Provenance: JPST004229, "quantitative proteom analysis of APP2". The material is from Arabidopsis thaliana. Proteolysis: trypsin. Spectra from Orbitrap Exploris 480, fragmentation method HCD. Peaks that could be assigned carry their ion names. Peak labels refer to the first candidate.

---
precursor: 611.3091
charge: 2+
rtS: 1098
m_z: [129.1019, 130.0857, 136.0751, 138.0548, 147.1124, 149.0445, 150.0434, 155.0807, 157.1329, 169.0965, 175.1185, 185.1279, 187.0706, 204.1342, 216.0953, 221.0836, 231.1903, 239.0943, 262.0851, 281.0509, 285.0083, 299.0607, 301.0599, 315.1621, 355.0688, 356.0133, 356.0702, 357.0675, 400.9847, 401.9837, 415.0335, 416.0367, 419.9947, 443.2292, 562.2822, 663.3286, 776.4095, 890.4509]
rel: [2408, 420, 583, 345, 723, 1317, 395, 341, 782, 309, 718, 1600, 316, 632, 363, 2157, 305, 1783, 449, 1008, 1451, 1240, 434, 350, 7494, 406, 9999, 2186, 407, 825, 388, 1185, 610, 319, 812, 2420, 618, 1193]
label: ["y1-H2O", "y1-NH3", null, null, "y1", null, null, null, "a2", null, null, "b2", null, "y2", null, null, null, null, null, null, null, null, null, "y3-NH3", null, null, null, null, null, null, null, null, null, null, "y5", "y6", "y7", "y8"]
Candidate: LAM[Oxidation]NITTEQGK, probability 99%
Formula: C50H88N14O19S; Calculated mass: 1220.6071 Da; Intensity explained: 24%; Bond coverage: 7 of 10; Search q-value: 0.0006; Neutral mass: 1220.604 Da